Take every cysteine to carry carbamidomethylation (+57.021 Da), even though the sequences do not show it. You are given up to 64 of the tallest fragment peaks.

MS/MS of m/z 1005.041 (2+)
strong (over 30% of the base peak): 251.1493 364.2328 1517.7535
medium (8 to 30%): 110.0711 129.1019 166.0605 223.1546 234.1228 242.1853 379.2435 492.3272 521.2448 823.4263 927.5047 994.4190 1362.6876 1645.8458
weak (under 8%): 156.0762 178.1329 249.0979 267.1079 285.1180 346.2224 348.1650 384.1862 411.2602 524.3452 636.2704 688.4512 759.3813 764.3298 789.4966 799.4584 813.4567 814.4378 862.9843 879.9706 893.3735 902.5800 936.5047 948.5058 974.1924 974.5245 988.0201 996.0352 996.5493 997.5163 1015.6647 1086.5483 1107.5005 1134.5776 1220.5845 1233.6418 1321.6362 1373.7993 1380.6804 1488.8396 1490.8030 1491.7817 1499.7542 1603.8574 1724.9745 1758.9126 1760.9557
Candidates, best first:
1. IHLKPVTLLTEQDHVEH, 0.99
Molecular formula: C90H145N25O27
Intensity explained: 80%
From protein: Acetyl-coenzyme A thioesterase (ACOT12, Q8WYK0)
Position in protein: 121-137
Measured neutral mass: 2008.067 Da
Annotation: {"110.0711": "immonium H", "156.0762": "y1", "223.1546": "a2", "242.1853": "internal LK", "251.1493": "b2", "267.1079": "y2-H2O", "285.1180": "y2", "346.2224": "b3-H2O", "364.2328": "b3", "379.2435": "internal HLK", "384.1862": "y3", "411.2602": "internal PVTL", "492.3272": "b4", "521.2448": "y4", "524.3452": "internal PVTLL", "636.2704": "y5", "688.4512": "b6", "759.3813": "y13^2+", "764.3298": "y6", "789.4966": "b7", "813.4567": "b14^2+", "823.4263": "y14^2+", "862.9843": "b15^2+", "879.9706": "y15^2+", "893.3735": "y7", "902.5800": "b8", "927.5047": "b16^2+", "948.5058": "y16^2+", "994.4190": "y8", "996.0352": "parent-H2O^2+", "1015.6647": "b9", "1107.5005": "y9", "1220.5845": "y10", "1321.6362": "y11", "1373.7993": "b12", "1488.8396": "b13", "1499.7542": "y13-H2O", "1517.7535": "y13", "1645.8458": "y14", "1724.9745": "b15"}

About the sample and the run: Sample source (organism): Homo sapiens. Spectra were acquired by HCD fragmentation.